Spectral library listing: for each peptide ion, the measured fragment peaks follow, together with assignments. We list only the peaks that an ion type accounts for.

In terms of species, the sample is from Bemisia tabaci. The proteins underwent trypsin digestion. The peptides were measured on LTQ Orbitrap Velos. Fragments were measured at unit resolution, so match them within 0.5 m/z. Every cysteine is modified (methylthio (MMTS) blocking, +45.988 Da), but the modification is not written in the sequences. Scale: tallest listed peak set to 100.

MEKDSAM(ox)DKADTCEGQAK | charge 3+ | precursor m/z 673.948
261.13(5) [b2]
504.24(12) [b4]
548.76(26) [y10++]
562.31(9) [b10++]
587.46(100) [y16+++]
619.86(26) [b11++]
681.27(9) [y6]
715.48(6) [y13++]
759.02(44) [y14++]
782.33(35) [y7]
783.30(9) [y7 13C]
816.46(78) [y15++]
880.50(88) [y16++]
897.27(26) [y8]
898.35(13) [y8 13C]
901.86(7) [b16++]
924.27(14) [b8]
944.96(25) [y17++]
968.23(31) [y9]
969.29(17) [y9 13C]
1096.41(6) [y10]
Probability correct: 0.90